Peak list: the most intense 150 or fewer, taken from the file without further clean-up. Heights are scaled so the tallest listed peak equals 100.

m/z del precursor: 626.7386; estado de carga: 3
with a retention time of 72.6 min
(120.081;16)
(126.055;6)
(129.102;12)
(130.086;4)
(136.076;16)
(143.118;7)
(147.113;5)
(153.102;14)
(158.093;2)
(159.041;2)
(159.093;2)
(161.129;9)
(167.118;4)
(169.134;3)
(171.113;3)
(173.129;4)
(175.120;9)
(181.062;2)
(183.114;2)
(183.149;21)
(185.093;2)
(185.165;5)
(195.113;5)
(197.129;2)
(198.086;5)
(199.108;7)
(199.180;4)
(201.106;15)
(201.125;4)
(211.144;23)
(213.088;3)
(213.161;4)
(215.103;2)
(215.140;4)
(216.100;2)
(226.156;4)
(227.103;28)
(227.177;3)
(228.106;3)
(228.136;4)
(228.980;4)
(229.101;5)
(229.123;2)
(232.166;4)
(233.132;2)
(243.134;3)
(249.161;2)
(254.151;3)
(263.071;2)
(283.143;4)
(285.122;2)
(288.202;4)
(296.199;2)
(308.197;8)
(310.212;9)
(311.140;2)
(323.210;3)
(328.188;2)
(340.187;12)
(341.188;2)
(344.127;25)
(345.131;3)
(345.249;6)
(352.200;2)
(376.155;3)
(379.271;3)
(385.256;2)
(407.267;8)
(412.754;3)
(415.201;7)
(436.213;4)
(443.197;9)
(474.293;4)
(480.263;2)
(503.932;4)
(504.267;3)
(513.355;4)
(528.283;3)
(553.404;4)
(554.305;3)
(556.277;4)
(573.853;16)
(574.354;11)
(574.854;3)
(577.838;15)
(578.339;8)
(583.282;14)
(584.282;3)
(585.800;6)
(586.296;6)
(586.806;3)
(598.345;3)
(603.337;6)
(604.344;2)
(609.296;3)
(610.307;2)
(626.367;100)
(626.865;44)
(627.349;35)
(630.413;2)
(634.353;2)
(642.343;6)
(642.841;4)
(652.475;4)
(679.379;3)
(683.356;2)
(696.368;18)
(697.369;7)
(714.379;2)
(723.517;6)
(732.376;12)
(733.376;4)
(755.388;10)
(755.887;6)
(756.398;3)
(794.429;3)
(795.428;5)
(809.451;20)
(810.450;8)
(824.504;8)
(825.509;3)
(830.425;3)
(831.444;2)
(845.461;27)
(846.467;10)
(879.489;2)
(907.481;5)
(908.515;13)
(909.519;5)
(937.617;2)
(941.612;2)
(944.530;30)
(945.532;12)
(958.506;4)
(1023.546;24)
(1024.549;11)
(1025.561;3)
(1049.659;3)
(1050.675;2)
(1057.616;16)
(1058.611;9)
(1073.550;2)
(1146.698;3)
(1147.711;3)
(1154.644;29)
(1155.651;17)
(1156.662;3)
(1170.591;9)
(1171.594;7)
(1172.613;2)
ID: K(+14.02)ALLLVAVDPTITGVLIK
Confidence: 40%
What each peak is: 147.113 [y1]; 630.413 [y6]; 941.612 [y9]; 553.404 [b5]; 652.475 [b6]; 723.517 [b7]; 937.617 [b9]; 129.102 [y1-H2O]; 130.086 [y1-NH3]; 824.504 [y16-NH3^2]; 197.129 [b2-NH3]; 310.212 [b3-NH3]

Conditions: Recorded for this sample: organism: Metallosphaera javensis; material: whole cells; treatment: none (host monoculture). Enzyme: trypsin. Run on Orbitrap Exploris 480, fragmented with HCD.